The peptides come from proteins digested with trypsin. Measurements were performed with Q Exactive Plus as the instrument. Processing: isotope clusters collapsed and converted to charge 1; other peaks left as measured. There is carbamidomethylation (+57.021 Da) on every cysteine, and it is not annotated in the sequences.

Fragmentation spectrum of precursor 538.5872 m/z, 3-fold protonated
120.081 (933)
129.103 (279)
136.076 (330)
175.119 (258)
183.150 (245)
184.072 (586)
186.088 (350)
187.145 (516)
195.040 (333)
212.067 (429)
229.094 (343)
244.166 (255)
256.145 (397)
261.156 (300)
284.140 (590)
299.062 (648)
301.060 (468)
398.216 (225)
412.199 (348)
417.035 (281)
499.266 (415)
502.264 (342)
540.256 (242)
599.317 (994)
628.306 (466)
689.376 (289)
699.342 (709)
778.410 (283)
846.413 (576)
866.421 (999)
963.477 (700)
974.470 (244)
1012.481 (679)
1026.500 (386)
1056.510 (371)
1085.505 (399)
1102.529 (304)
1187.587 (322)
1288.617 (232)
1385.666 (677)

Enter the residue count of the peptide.
It has 13 residues.

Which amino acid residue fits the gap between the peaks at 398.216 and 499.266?
Gap 101.050: threonine (T), residue mass 101.048.

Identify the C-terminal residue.
Lysine, i.e. K.

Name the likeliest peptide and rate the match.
{"NNPWQQFAETHNK": 0.99}

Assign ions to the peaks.
261.156 y2
398.216 y3
499.266 y4
628.306 y5
699.342 y6
846.413 y7
974.470 y8
1102.529 y9
1288.617 y10
1385.666 y11
229.094 b2
129.103 y1-H2O
1085.505 y9-NH3
212.067 b2-NH3
412.199 int PWQ
540.256 int PWQQ
120.081 immonium F

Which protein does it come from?
30S ribosomal protein S1 (rpsA, A0A144M1H7), residues 351 to 363.

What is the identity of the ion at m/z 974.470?
Identity of m/z 974.470: y8 - the last 8 residues (QFAETHNK), charge 1+.

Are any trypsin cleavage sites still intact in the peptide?
Missed sites: 0.

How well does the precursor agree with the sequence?
The m/z calculates to 538.5867, so the error is +0.9 ppm.